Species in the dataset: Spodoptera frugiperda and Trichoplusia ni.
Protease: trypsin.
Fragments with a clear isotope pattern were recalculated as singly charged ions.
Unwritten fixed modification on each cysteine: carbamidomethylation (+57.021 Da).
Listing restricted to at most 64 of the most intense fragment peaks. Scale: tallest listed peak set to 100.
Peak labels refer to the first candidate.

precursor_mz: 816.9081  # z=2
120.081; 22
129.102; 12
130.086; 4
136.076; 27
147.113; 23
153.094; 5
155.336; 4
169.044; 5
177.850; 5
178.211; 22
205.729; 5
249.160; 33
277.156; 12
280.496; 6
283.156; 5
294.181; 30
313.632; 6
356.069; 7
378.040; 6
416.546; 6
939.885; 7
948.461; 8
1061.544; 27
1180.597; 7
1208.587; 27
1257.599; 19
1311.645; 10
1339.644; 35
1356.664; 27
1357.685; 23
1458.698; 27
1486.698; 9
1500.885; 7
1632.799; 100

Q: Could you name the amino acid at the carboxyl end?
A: Lysine (K).

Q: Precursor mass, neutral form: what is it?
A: 1631.802 Da, i.e. (m/z − 1.00728) × 2.

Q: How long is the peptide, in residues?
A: 13 residues in total.

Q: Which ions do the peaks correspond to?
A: 120.081 imm(F); 129.102 y1-18; 130.086 y1-17; 136.076 imm(Y); 147.113 y1; 249.160 a2; 277.156 b2; 294.181 y2; 948.461 b8; 1061.544 b9; 1180.597 a10; 1208.587 b10; 1257.599 y10; 1311.645 a11; 1339.644 b11; 1356.664 y11; 1486.698 b12

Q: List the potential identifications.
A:
1) YLVDDDRAIFMFK (very strong, 99%)

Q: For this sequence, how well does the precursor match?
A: theoretical_mz=816.9082; error=-0.1 ppm.

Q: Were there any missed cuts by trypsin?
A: 1 skipped, after R7.

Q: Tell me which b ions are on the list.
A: b2, b8, b9, b10, b11 and b12.